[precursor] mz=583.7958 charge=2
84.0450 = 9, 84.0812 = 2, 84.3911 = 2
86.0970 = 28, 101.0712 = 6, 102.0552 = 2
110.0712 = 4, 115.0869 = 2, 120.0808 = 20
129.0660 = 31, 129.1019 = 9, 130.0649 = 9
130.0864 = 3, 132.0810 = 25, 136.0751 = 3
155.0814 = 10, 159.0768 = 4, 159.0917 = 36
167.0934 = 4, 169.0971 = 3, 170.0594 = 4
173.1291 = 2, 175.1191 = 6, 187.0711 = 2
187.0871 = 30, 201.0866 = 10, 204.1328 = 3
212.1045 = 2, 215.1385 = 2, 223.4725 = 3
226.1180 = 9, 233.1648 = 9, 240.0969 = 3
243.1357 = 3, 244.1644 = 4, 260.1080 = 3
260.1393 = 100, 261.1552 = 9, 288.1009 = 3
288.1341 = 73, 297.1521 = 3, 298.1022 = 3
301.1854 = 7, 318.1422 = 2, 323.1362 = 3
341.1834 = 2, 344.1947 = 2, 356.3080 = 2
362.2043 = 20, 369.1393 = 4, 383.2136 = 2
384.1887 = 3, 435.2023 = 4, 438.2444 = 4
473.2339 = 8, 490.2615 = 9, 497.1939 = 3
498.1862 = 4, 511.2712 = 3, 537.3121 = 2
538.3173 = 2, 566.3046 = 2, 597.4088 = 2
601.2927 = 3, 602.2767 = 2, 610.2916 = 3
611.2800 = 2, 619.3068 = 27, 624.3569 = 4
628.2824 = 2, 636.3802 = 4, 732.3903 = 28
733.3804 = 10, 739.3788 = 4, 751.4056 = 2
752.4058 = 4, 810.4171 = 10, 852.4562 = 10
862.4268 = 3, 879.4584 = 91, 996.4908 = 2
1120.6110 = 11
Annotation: 204.13 = y2; 261.16 = y3; 362.20 = y4; 490.26 = y5; 619.31 = y6; 732.39 = y7; 879.46 = y8; 288.13 = b2; 435.20 = b3; 129.10 = y1-18; 130.09 = y1-17; 344.19 = y4-18; 473.23 = y5-17; 601.29 = y6-18; 602.28 = y6-17; 862.43 = y8-17; 260.14 = a2; 159.08 = int(TG); 215.14 = int(LE-28); 243.14 = int(LE); 84.05 = immonium E-18; 84.08 = immonium K-17; 86.10 = immonium L/I; 101.07 = immonium Q; 102.06 = immonium E; 120.08 = immonium F; 159.09 = immonium W
Sequences that fit:
1) TWFLEQTGGK (0.99)
Mods: none
Elemental formula: C54H79N13O16
Theoretical neutral mass: 1165.5768 Da
Precursor error: +0.2 ppm
Share of listed intensity explained: 62%
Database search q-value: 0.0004
Neutral mass: 1165.577 Da
Order not fixed by the main ion series: T1-W2, G9-K10

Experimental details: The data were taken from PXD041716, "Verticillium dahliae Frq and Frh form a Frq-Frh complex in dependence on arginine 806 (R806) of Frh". Sample organism: Verticillium dahliae JR2. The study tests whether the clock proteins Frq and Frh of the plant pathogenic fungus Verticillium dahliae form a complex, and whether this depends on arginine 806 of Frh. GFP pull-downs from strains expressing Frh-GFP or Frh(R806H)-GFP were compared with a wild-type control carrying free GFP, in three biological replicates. Sample details: strain: JR2; material: mycelium; medium: simulated xylem medium; time: 2 days; extract: GFP pull-down eluate. The proteins were cleaved with trypsin. Spectra were acquired on Q Exactive HF. Fragment peaks have been charge-reduced to 1+ wherever their charge could be determined.